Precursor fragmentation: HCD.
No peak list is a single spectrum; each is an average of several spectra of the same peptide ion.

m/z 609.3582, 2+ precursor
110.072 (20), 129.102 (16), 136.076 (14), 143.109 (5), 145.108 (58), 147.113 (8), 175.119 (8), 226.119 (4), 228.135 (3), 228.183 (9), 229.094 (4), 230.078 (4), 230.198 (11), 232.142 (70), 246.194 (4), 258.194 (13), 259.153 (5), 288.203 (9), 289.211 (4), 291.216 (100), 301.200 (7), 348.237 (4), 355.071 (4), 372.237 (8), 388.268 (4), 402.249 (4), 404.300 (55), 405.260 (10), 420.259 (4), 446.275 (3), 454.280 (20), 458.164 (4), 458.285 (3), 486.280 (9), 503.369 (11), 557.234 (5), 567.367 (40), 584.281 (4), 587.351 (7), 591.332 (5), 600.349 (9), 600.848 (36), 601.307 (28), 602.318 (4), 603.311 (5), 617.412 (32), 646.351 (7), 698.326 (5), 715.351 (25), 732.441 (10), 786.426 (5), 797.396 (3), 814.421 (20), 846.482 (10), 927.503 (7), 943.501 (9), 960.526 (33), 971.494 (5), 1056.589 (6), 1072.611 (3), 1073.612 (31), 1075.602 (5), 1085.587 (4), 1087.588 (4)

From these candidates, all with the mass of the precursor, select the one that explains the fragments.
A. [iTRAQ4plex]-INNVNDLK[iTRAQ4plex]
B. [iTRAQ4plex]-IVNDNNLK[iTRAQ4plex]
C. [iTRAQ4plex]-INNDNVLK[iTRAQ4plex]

Option C: [iTRAQ4plex]-INNDNVLK[iTRAQ4plex].

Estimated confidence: 99%
Ion assignments: {"y1": 291.216, "y2": 404.300, "y3": 503.369, "y4": 617.412, "y5": 732.441, "y6": 846.482, "y7": 960.526, "b1": 258.194, "b2": 372.237, "b3": 486.280, "b4": 601.307, "b5": 715.351, "b6": 814.421, "b7": 927.503, "y7-NH3": 943.501, "b4-NH3": 584.281, "b5-NH3": 698.326, "b6-NH3": 797.396, "a1": 230.198, "a3": 458.285, "a6": 786.426, "prec-H2O 2+": 600.349, "prec-NH3 2+": 600.848, "internal NN": 229.094, "internal ND": 230.078, "internal NNDN": 458.164, "whole tag": 145.108, "b4 isotope": 602.318}